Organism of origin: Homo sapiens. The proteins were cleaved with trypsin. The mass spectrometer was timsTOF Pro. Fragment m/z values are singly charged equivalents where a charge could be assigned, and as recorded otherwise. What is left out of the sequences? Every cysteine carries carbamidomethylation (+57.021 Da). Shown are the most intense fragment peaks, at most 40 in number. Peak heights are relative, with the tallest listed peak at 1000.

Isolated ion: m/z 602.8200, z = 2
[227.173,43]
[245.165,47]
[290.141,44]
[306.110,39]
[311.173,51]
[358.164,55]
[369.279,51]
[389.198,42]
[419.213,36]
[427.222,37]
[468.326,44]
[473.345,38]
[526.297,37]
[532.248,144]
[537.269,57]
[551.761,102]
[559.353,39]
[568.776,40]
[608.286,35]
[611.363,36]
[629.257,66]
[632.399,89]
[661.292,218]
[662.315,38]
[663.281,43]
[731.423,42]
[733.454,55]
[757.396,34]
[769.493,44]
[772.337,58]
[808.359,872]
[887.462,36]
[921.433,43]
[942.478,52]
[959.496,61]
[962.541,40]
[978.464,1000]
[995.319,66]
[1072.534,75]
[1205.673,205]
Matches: {"LLGIFENQDR": 0.99}
Modifications: none
Theoretical neutral mass: 1203.6248 Da
Matched intensity: 58%
Protein match: Diphosphoinositol polyphosphate phosphohydrolase 2 (NUDT4, Q9NZJ9)
Stretches of unproven order: N7-Q8, D9-R10
Fragment matches:
- y8, 978.464
- y6, 808.359
- y5, 661.292
- y4, 532.248
- y9-H2O++, 537.269
- y2, 290.141
- y7, 921.433
- b2, 227.173